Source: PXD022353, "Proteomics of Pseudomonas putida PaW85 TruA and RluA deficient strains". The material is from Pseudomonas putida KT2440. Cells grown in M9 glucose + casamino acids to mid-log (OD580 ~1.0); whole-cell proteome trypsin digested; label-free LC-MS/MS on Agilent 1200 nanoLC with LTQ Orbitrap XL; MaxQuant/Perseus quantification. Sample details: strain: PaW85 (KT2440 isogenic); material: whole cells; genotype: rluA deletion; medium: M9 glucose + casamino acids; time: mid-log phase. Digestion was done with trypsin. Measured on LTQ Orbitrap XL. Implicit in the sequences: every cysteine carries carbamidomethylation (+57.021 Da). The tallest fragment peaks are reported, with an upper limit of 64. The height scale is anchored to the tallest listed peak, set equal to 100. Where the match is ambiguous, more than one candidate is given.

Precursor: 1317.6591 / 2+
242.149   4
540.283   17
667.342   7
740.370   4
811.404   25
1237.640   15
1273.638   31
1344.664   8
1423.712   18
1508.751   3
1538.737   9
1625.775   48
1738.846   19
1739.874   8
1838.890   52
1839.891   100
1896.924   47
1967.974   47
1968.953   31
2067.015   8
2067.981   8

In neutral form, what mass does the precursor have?
That works out to 2633.304 Da: (m/z − 1.00728) × 2.

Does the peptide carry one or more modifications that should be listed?
No, nothing to report.

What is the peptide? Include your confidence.
  GIAYYVAGTLSDADAELIAAELHDR | 0.99

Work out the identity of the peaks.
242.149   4 b3
540.283   17 y4
667.342   7 b6
740.370   4 y6
811.404   25 y7
1237.640   15 y11
1273.638   31 unknown
1344.664   8 unknown
1423.712   18 y13
1508.751   3 unknown
1538.737   9 y14
1625.775   48 y15
1738.846   19 y16
1739.874   8 unknown
1838.890   52 unknown
1839.891   100 y17
1896.924   47 y18
1967.974   47 y19
1968.953   31 unknown
2067.015   8 y20
2067.981   8 unknown

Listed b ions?
b3 and b6.

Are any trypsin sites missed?
None present.

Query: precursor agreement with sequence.
The calculated m/z is 1317.6559, so the error is +2.4 ppm.

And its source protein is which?
Phosphoribosylformylglycinamidine synthase (purL, Q88P16), residues 108 to 132.